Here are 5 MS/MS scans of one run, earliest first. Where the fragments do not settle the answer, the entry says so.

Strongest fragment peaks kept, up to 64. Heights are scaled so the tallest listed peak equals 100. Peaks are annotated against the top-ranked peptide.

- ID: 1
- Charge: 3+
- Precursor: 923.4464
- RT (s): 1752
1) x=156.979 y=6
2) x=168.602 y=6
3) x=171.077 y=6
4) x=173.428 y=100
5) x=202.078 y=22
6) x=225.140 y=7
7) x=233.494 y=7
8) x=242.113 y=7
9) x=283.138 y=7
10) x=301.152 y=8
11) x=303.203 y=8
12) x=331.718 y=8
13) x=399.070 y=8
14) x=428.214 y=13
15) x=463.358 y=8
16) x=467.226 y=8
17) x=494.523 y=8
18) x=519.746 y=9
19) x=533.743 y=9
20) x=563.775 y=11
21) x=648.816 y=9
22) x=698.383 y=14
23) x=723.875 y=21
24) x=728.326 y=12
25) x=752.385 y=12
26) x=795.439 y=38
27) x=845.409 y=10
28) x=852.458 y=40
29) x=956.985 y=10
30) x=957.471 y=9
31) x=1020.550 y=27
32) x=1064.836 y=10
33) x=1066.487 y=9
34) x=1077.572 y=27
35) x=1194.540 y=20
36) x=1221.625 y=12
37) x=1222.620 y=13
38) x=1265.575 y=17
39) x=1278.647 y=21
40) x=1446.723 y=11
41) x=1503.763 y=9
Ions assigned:
m/z 303.203: y3 +GVK
m/z 698.383: y7
m/z 795.439: y8 +P
m/z 852.458: y9 +G
m/z 1020.550: y11 +PA
m/z 1077.572: y12 +G
m/z 1221.625: y14 +GS
m/z 1278.647: y15 +G
m/z 1446.723: y17 +PA
m/z 723.875: y17^2+
m/z 1503.763: y18 +G
m/z 752.385: y18^2+
m/z 956.985: y23^2+
m/z 242.113: b3 +GAP[Oxidation]
m/z 1066.487: b12
m/z 533.743: b12^2+
m/z 1194.540: b14 +GA
m/z 1265.575: b15 +A
m/z 171.077: int. P[Oxidation]G
m/z 283.138: int. GPQ
m/z 428.214: int. P[Oxidation]GEK
m/z 467.226: int. PP[Oxidation]GAAG
m/z 957.471: y23^2+ 13C
m/z 1222.620: y14 13C
Proposed peptide: GAP[Oxidation]GEKGEGGPP[Oxidation]GAAGPAGGSGPAGPP[Oxidation]GPQGVK
Posterior probability: 0.35
Precursor neutral mass: 2767.317 Da

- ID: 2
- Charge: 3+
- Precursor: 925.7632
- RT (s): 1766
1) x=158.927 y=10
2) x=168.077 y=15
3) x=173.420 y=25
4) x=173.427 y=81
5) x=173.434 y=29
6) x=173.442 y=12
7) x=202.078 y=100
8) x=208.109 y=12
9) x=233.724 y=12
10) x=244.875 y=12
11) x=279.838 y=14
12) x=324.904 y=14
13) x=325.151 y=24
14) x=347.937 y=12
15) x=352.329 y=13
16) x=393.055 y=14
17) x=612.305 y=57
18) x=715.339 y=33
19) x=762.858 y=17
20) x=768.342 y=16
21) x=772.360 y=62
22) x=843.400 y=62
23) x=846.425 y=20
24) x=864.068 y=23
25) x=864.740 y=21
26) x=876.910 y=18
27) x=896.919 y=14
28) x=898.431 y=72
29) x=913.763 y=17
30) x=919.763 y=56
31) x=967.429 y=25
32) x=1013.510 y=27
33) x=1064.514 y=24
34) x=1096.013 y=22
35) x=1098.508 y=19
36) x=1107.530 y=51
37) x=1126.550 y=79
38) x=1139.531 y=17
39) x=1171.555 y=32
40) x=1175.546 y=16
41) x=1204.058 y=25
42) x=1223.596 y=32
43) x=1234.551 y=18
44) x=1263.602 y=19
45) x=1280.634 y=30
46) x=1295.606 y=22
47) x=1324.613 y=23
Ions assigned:
m/z 715.339: y7
m/z 772.360: y8 +G
m/z 843.400: y9 +A
m/z 1013.510: y11 +GL
m/z 1126.550: y12 +P[Oxidation]
m/z 1223.596: y13 +P
m/z 612.305: y13^2+
m/z 1280.634: y14 +G
m/z 762.858: y16^2+ +PM[Oxidation]
m/z 1096.013: y23^2+
m/z 1139.531: y24^2+ +S
m/z 1295.606: y28^2+
m/z 864.068: y28^3+
m/z 1263.602: y14-17
m/z 1107.530: y24-64^2+
m/z 168.077: b2-18
m/z 967.429: b11-17
m/z 1234.551: b14-17
m/z 768.342: b17-17^2+
m/z 919.763: precursor-18^3+
m/z 325.151: int. GPP[Oxidation]G
Proposed peptide: QGPSGASGERGPP[Oxidation]GPM[Oxidation]GPP[Oxidation]GLAGPP[Oxidation]GESGR
Posterior probability: 0.20
Other possibilities: QGPSGASGERGPP[Oxidation]GP[Oxidation]MGPP[Oxidation]GLAGPP[Oxidation]GESGR (prob. 0.15)
The doubt is over which residue is modified.
Precursor neutral mass: 2774.268 Da

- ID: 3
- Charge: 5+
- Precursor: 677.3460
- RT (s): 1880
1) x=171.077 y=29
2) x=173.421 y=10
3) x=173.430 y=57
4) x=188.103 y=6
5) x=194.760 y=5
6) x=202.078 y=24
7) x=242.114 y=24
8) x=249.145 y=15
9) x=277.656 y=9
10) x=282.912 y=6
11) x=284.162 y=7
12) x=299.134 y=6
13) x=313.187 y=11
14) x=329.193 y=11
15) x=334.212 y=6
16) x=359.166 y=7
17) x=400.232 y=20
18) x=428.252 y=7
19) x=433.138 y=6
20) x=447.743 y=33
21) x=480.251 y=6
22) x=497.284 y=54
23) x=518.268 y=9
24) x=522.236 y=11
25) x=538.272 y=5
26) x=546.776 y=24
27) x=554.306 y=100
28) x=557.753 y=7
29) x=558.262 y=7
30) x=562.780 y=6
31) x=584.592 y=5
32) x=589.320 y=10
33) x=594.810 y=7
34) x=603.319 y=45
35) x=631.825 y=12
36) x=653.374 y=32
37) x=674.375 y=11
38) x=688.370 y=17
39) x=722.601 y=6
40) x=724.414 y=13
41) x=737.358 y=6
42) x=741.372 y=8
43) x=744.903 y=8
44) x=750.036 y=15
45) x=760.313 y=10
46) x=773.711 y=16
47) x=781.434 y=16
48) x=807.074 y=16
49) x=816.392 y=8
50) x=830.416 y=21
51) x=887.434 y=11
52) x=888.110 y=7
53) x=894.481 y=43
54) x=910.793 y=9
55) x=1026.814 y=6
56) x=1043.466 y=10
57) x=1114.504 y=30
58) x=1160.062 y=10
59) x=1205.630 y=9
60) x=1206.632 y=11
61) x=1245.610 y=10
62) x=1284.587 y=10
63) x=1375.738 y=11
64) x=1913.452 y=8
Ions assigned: none made
Proposed peptide: none found
Precursor neutral mass: 3381.694 Da

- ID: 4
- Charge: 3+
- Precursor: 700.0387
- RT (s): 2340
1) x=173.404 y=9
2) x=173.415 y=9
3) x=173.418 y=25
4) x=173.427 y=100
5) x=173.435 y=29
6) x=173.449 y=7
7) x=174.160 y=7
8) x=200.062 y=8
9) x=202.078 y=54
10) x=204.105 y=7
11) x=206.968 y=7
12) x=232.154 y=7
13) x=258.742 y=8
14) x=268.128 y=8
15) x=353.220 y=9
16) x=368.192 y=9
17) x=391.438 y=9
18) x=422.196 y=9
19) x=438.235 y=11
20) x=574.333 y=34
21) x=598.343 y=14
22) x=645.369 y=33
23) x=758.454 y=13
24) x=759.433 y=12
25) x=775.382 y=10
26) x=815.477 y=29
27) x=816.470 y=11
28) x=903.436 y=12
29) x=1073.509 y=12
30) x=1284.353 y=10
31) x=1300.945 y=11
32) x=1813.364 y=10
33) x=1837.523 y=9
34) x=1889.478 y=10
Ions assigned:
m/z 574.333: y6
m/z 645.369: y7 +A
m/z 758.454: y8 +I
m/z 815.477: y9 +G
m/z 598.343: y13^2+
m/z 759.433: y17^2+
m/z 775.382: b9
m/z 903.436: b11 +GA
m/z 1073.509: b13 +P[Oxidation]G
m/z 268.128: int. P[Oxidation]GP
m/z 438.235: int. P[Oxidation]GPLG
m/z 816.470: y9 13C
Proposed peptide: GAP[Oxidation]GPQGPPGAP[Oxidation]GPLGIAGLTGAR
Posterior probability: 0.30
Precursor neutral mass: 2097.094 Da

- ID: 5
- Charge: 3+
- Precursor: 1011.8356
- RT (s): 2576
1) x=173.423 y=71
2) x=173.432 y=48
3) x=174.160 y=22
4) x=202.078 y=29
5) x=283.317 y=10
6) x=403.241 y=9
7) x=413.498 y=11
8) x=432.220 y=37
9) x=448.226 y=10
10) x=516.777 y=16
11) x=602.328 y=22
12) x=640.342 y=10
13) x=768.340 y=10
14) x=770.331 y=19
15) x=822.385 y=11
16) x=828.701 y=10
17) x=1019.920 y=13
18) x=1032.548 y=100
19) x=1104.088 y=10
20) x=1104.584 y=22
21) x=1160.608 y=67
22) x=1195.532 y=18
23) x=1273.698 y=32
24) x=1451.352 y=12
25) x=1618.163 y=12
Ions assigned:
m/z 432.220: y4
m/z 602.328: y6 +GL
m/z 1032.548: y10
m/z 516.777: y10^2+
m/z 1160.608: y12 +GA
m/z 1273.698: y13 +L
m/z 1104.088: y23^2+
m/z 770.331: b9
m/z 1195.532: b14
m/z 1104.584: y23^2+ 13C
Proposed peptide: GPSGEP[Oxidation]GTAGPP[Oxidation]GTP[Oxidation]GPQGLLGAP[Oxidation]GFLGLP[Oxidation]GSR
Posterior probability: 0.30
Precursor neutral mass: 3032.485 Da

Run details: Foodcrust extracted in 6 M GuHCl, reduced/alkylated (TCEP/CAA), SP3 bead clean-up, trypsin digestion, C18 ZipTip desalting; nanoLC C18 on Orbitrap Fusion, positive mode DDA top12, HCD. The peptides come from proteins digested with trypsin. How were the spectra acquired? On Orbitrap Fusion, using HCD.